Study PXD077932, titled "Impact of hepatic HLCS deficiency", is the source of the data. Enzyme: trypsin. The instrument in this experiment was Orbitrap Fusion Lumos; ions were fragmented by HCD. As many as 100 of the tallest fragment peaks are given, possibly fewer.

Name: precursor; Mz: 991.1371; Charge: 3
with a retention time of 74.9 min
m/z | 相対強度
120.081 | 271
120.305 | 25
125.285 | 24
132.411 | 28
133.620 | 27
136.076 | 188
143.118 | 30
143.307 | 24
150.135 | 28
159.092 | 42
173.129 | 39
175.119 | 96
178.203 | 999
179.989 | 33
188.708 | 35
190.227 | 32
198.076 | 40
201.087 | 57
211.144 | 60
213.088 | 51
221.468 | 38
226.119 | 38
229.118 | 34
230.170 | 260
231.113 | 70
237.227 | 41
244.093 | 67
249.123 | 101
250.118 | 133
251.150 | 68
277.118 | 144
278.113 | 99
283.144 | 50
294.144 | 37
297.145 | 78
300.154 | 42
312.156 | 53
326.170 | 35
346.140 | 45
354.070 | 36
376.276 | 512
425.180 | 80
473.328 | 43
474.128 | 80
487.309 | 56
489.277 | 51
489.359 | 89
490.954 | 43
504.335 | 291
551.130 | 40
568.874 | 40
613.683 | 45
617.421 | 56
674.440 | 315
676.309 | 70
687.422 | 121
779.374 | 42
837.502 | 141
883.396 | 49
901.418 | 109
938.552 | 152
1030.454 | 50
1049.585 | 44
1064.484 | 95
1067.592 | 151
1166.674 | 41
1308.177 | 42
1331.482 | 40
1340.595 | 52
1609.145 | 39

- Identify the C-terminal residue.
  Residue: lysine (K).

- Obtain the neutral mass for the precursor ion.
  2970.389 Da. Working: subtract the proton mass 1.00728 from the m/z, then multiply by 3.

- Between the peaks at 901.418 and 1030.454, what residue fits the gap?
  The gap comes to 129.036. The residue that fits is glutamate (E), residue mass 129.043.

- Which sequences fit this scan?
  NYFDFTLEC[Carbamidomethyl]DSVDQAVETYGLQK[TMT6plex]
Probability: 99%

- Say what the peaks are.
  imm F: 120.081
imm Y: 136.076
int(VE): 229.118
intact tag: 230.170
int(FT-H2O): 231.113
int(DQ): 244.093
int(FT): 249.123
a2: 250.118
b2: 278.113
int(AVE): 300.154
y1: 376.276
b3: 425.180
y2-NH3: 487.309
y2: 504.335
y3: 617.421
y4: 674.440
y5: 837.502
b7-H2O: 883.396
b7: 901.418
y6: 938.552
b8: 1030.454
y7-H2O: 1049.585
y7: 1067.592
y8: 1166.674